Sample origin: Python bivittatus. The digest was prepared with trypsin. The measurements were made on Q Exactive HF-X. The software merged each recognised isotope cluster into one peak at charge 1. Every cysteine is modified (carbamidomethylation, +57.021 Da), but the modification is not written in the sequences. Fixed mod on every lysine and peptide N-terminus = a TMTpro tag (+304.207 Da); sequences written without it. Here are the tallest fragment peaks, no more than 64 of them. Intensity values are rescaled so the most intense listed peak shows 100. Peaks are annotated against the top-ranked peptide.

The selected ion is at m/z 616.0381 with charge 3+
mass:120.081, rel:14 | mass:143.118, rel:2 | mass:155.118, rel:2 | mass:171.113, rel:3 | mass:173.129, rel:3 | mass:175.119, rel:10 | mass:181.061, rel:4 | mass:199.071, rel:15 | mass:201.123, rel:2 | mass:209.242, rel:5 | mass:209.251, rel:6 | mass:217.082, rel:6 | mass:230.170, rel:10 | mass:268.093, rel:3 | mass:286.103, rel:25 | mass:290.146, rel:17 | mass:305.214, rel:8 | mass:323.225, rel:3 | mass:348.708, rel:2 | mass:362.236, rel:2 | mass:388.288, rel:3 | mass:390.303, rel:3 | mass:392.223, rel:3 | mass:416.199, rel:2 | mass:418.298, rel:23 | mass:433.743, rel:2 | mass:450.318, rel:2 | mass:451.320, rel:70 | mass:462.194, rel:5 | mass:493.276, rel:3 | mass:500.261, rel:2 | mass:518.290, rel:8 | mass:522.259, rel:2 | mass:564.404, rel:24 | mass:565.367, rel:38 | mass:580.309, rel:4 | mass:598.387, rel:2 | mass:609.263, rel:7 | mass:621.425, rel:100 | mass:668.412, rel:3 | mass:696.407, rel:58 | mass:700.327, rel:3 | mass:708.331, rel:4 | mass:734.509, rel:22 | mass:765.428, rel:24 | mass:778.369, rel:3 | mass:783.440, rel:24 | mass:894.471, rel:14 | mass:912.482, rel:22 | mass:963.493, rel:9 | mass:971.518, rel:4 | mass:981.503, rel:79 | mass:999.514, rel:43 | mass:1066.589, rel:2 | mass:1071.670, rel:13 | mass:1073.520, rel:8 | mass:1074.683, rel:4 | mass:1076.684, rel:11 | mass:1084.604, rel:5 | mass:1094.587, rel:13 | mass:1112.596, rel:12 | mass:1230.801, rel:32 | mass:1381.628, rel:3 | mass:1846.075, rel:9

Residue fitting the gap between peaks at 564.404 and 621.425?
Taking the difference yields 57.021, in agreement with glycine (G), residue mass 57.021.

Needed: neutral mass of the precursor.
Result 1845.092 Da; calc: (m/z − 1.00728) × 3.

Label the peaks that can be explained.
immonium F at 120.08, int IG-CO at 143.12, int IG at 171.11, int SL-CO at 173.13, int SE-H2O at 199.07, int SL at 201.12, int SE at 217.08, cleaved tag at 305.21, a1 at 390.30, b1 at 418.30, y1 at 451.32, y2 at 564.40, b2 at 565.37, y3 at 621.43, a3 at 668.41, b3 at 696.41, y4 at 734.51, b4-H2O at 765.43, b4 at 783.44, b5-H2O at 894.47, b5 at 912.48, a6 at 971.52, b6-H2O at 981.50, b6 at 999.51, a7 at 1084.60, b7-H2O at 1094.59, b7 at 1112.60

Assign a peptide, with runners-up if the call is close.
{"LFMSESLIGLK": 0.99}